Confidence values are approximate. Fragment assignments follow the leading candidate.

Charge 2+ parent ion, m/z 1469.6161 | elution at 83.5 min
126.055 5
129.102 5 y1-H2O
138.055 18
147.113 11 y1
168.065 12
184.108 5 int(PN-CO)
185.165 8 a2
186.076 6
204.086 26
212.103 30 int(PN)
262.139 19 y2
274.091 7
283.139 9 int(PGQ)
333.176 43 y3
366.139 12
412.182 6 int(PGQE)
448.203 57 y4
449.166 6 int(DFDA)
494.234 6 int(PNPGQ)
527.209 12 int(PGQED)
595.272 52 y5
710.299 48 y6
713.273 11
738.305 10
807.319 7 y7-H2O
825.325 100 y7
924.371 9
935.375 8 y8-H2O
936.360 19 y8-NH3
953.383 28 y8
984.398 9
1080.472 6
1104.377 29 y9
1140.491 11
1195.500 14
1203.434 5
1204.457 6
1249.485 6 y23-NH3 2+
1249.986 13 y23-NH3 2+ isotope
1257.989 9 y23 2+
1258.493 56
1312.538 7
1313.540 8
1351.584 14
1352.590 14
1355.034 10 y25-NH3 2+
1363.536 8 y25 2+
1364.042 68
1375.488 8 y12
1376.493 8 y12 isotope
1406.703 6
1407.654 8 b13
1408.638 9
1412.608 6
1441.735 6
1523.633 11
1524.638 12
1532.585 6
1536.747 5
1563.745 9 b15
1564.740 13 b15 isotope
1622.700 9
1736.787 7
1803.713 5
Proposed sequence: LVPNPGQEDADRDGVGDVC(+47.98)QDDFDADK
ID confidence: 0.90
Molecular formula: C118H180N34O52S; Mass error: -1.0 ppm; Intensity explained: 59%; Backbone bonds with an ion: 13 of 26; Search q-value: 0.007; Species: Homo sapiens; Precursor neutral mass: 2937.218 Da

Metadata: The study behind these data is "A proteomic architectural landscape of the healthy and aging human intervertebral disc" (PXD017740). Sample: Homo sapiens. Spatial proteomics of human lumbar intervertebral discs from a young and an aged cadaver, sampling 11 locations (outer and inner annulus fibrosus, nucleus pulposus and transition zone) across three disc levels to build a reference proteome and describe age-related changes. The digesting enzyme was trypsin. Recorded with HCD fragmentation (instrument: Orbitrap Fusion Lumos).